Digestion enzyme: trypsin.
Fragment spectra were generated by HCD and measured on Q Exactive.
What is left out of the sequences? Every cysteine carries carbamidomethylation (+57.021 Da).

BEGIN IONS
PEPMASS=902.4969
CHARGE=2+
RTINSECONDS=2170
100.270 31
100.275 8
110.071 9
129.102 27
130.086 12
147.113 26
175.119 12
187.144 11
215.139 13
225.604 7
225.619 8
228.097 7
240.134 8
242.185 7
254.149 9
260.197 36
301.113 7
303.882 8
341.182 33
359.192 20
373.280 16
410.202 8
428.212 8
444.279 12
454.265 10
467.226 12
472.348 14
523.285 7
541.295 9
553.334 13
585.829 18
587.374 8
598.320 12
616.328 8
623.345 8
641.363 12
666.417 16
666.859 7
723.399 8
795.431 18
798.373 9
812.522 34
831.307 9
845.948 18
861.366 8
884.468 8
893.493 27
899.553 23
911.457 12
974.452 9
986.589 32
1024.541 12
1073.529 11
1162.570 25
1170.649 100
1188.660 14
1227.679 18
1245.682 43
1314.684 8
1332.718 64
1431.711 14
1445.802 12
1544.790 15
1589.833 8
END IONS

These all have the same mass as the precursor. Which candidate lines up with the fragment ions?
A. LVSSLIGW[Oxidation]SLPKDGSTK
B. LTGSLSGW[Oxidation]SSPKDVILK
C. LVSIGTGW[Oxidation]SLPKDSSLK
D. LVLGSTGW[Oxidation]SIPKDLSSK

Candidate B: LTGSLSGW[Oxidation]SSPKDVILK. The matched b and y ions number 2 for A, 22 for B, 4 for C and 2 for D.

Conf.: fairly high, 90%
Explained peaks: y1-H2O at 129.102 | y1-NH3 at 130.086 | y1 at 147.113 | a2 at 187.144 | b2 at 215.139 | y2-H2O at 242.185 | b3-H2O at 254.149 | y2 at 260.197 | b4-H2O at 341.182 | b4 at 359.192 | y3 at 373.280 | int. SPKD at 428.212 | b5-H2O at 454.265 | y4 at 472.348 | b6-H2O at 541.295 | int. PKDVI at 553.334 | y10-H2O++ at 585.829 | y5 at 587.374 | b7-H2O at 598.320 | b7 at 616.328 | y11++ at 623.345 | int. PKDVIL at 666.417 | y12++ at 666.859 | y13++ at 723.399 | y15++ at 795.431 | y7 at 812.522 | y16++ at 845.948 | precursor-H2O++ at 893.493 | y8 at 899.553 | b10-H2O at 974.452 | y9 at 986.589 | y10-H2O at 1170.649 | y10 at 1188.660 | y11-H2O at 1227.679 | y11 at 1245.682 | y12 at 1332.718 | b14 at 1431.711 | y13 at 1445.802 | b15 at 1544.790